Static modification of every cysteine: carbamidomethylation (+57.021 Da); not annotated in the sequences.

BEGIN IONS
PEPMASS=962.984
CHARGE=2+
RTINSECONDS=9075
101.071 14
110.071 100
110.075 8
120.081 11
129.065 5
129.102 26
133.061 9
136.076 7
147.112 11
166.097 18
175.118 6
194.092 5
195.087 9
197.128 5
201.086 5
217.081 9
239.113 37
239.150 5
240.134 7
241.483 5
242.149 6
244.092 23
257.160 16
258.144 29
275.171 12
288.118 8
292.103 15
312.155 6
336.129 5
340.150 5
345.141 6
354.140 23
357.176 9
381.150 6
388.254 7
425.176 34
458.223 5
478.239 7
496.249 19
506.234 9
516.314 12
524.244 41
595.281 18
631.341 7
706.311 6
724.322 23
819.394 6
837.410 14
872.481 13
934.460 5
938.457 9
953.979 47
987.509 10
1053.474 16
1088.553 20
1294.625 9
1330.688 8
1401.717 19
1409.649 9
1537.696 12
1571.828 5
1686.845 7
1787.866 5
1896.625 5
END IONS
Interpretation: HTDAVAELTDQLDQIQK
Confidence: high
Modifications: none | Calculated monoisotopic mass: 1923.9538 Da | Share of listed intensity explained: 82% | Bond coverage: 14 of 16 | Measured neutral mass: 1923.953 Da | Order not shown by the fragments: H1-T2, Q11-L12
Assigned peaks: y1 +K 147.11; y2 +Q 275.17; y3 +I 388.25; y4 +Q 516.31; y5 +D 631.34; y7 +QL 872.48; y8 +D 987.51; y9 +T 1088.55; y11 +EL 1330.69; y12 +A 1401.72; y14 +AV 1571.83; y15 +D 1686.85; b2 +HT 239.11; b3 +D 354.14; b4 +A 425.18; b5 +V 524.24; b6 +A 595.28; b7 +E 724.32; b8 +L 837.41; b9 +T 938.46; b10 +D 1053.47; b12 +QL 1294.63; b13 +D 1409.65; b14 +Q 1537.70; y1-H2O 129.10; y2-H2O 257.16; y2-NH3 258.14; b3-H2O 336.13; b5-H2O 506.23; b7-H2O 706.31; b8-H2O 819.39; a5 496.25; parent-H2O++ 953.98; internal AE 201.09; internal TD 217.08; internal QL 242.15; internal DQ 244.09; internal TDA 288.12; internal TDQ 345.14; internal DQL 357.18; internal LTDQ 458.22; immonium Q 101.07; immonium H 110.07

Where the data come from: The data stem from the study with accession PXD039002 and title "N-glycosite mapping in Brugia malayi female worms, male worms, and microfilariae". Sample origin: Brugia malayi. Sample details: material: whole worms; time: adult male; treatment: PNGase F deglycosylation in 18O water; extract: total tryptic peptides (no enrichment). The proteins underwent trypsin digestion. Source instrument: Q Exactive.